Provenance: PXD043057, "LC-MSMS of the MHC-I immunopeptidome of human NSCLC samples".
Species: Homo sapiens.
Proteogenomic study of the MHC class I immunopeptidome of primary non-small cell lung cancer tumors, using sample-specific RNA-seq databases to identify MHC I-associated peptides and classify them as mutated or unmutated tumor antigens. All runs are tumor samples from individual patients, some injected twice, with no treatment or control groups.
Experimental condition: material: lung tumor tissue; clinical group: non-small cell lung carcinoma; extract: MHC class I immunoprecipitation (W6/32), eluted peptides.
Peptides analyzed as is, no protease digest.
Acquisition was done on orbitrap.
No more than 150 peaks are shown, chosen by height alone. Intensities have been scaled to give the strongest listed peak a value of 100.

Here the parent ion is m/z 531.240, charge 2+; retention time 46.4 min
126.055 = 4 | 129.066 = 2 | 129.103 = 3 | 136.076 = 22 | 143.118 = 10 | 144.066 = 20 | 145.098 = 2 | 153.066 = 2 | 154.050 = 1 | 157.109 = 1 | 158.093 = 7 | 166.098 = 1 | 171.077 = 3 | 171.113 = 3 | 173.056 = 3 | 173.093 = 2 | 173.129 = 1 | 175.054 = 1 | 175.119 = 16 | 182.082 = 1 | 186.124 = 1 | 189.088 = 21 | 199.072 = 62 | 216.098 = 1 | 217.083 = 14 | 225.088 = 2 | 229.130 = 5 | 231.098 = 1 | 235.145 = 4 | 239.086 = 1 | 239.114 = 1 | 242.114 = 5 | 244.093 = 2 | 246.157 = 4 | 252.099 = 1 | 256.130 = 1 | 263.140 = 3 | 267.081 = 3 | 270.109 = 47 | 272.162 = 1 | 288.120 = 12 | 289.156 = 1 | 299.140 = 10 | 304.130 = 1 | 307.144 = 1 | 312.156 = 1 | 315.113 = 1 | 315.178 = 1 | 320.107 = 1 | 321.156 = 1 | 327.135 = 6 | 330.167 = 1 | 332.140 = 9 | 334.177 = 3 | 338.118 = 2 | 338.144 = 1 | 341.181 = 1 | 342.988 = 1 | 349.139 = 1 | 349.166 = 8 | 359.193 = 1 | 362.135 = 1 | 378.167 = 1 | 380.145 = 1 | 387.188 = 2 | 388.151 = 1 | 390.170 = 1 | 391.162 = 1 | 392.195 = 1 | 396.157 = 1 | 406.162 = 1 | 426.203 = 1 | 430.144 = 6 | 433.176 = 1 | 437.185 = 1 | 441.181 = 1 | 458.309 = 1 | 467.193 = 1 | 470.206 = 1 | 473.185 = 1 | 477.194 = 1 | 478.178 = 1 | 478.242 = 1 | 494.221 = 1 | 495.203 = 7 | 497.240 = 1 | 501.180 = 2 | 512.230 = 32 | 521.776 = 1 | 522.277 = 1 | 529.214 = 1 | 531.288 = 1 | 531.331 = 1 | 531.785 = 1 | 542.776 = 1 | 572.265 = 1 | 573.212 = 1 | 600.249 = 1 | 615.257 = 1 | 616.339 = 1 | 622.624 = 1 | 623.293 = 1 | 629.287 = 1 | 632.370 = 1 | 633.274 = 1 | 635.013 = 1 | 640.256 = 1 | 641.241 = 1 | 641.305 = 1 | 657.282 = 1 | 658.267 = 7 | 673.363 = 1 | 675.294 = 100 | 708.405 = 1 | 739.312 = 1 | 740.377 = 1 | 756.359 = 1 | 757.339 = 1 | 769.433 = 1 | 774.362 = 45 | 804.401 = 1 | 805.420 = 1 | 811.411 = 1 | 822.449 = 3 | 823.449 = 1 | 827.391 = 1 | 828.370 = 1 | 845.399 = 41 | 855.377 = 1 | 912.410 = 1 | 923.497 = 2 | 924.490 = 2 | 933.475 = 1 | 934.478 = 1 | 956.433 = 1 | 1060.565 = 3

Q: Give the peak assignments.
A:
y1 +R 175.119
y2 +A 246.157
y3 +C 349.166
y4 +Y 512.230
y5 +Y 675.294
y6 +V 774.362
y7 +A 845.399
b2 +DT 217.083
b3 +A 288.120
b4 +V 387.188
y1-H2O 157.109
y1-NH3 158.093
y2-NH3 229.130
y3-NH3 332.140
y4-H2O 494.221
y4-NH3 495.203
y5-NH3 658.267
y6-NH3 757.339
y7-NH3 828.370
b2-H2O 199.072
b3-H2O 270.109
a2 189.088
a4 359.193
int. AV-CO 143.118
int. TA-CO 145.098
int. AV 171.113
int. TA 173.093
int. CA 175.054
int. VY-CO 235.145
int. YC-CO 239.086
int. VY 263.140
int. YC 267.081
int. TAV 272.162
int. YY-CO 299.140
int. YY 327.135
int. AVY 334.177
int. YCA 338.118
int. VYY 426.203
int. YYC 430.144
int. AVYY 497.240
int. YYCA 501.180
int. VYYC 529.214
imm Y 136.076

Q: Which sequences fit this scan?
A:
#1 DTAVYYCAR (confidence 0.99)

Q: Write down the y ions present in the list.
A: y1, y2, y3, y4, y5, y6 and y7.

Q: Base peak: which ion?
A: At m/z 675.294 the ion is y5, which denotes the last 5 residues (YYCAR), charge 1+.